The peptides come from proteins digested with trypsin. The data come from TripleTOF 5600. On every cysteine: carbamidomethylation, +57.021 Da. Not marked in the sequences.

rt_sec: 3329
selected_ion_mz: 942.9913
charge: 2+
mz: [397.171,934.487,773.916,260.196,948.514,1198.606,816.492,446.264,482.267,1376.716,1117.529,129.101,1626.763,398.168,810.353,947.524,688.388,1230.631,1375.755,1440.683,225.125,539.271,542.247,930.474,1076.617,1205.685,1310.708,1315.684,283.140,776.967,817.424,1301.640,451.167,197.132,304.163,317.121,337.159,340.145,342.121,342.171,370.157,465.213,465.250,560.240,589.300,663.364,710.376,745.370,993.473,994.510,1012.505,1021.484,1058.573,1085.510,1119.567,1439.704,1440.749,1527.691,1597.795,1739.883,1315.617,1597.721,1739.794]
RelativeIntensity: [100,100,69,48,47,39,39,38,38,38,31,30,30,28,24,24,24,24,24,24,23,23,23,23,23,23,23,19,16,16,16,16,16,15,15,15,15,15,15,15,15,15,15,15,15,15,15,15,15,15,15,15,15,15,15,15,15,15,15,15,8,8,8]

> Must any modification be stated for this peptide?
Yes, as follows: cyclisation to pyroglutamate on the N-terminus.

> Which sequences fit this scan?
1. [-17.0265]-QLDGLGNEKMKLEGELK 0.99

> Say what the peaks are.
y1-H2O: 129.101
a2: 197.132
b2: 225.125
y2: 260.196
b3: 340.145
b4: 397.171
y4: 446.264
y6: 688.388
b8: 810.353
y7: 816.492
precursor-NH3^2+: 934.487
y8: 947.524
y9-NH3: 1058.573
b13: 1439.704